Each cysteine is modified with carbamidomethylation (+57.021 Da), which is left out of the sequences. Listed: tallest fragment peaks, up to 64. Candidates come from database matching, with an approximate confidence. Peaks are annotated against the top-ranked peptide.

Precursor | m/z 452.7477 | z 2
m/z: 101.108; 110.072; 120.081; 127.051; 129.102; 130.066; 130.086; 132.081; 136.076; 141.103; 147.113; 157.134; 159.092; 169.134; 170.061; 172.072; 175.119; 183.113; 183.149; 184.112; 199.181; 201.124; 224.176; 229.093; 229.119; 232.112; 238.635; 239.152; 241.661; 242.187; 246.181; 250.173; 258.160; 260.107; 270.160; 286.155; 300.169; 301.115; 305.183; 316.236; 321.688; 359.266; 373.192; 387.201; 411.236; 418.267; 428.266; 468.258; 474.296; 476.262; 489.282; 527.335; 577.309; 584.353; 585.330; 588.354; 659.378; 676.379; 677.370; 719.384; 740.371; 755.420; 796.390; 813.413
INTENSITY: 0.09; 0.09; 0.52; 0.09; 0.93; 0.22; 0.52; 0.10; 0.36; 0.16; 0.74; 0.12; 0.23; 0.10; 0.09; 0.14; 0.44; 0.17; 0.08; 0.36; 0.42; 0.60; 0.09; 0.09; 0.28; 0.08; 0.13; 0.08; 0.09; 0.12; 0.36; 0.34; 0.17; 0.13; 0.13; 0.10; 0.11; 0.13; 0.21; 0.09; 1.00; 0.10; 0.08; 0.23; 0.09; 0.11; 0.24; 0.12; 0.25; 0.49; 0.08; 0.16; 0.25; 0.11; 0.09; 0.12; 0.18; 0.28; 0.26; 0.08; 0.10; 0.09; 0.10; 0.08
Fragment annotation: y1+ +R 175.119, y4+ +PFG 476.262, y4++ 238.635, y5+ +T 577.309, y6+ +V 676.379, b2+ +EV 229.119, a2+ 201.124, imm(F) 120.081
Candidates:
* EVVTPFGR | 95%
Modified residues: none | Molecular formula: C41H65N11O12 | Error: -0.6 ppm | Backbone bonds with an ion: 4 of 7 | Protein: S-methyl-5'-thioadenosine phosphorylase (733102, Q1HQ82) | Stretches of unproven order: E1-V2, P5-G7

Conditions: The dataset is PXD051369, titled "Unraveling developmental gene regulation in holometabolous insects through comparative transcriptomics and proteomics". Origin (species): Bombyx mori. Recorded for this sample: material: whole animal; time: egg, freshly laid (white); stage: egg. The digestion used trypsin. Setup: Orbitrap Exploris 480, HCD.